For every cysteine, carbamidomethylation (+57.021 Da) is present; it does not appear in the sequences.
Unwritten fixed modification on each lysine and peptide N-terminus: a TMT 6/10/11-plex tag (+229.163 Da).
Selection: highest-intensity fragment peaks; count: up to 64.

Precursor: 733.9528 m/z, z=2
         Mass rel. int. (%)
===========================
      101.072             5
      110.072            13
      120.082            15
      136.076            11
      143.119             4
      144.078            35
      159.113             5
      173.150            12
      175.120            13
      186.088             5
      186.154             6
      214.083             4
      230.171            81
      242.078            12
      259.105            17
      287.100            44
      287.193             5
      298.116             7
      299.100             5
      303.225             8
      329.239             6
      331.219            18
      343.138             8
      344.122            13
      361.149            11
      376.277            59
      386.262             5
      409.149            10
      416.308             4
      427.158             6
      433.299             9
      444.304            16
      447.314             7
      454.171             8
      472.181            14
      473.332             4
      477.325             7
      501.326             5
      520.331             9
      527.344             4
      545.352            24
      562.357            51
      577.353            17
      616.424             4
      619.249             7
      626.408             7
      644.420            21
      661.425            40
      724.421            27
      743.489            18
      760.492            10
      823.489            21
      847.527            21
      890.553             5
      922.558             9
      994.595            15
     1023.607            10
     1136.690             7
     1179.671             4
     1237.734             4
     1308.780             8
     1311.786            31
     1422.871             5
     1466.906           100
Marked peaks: parent (1466.906), intact tag (230.171), y1 (376.277), y5 (724.421), b3 (545.352), b4 (644.420), y6 (823.489), b1 (331.219), b5 (743.489), y4 (577.353), b2 (444.304), immonium F (120.082), y8 (1023.607), y7 (922.558), y2 (433.299), y3 (520.331), a1 (303.225), b4-H2O (626.408), y9 (1136.690), b6 (890.553), a4 (616.424), b3-H2O (527.344), a2 (416.308)
Assignment: TLTVVFGSGK (confidence 99%)
PTMs: only the fixed ones; Molecular formula: C62[13C]8H117N13[15N]2O18; Theoretical neutral mass: 1465.8910 Da; Protein match: Uncharacterized protein (H16_A2791, Q0K801); Order not shown by the fragments: none

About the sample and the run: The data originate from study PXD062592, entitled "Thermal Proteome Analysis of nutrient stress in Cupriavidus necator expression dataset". The sample analysed here came from Cupriavidus necator H16. Sample details: strain: H16; material: cells. Protease for the digest: trypsin. What were the spectra measured on? Q Exactive. Note that fragments of known charge are reported as if singly charged.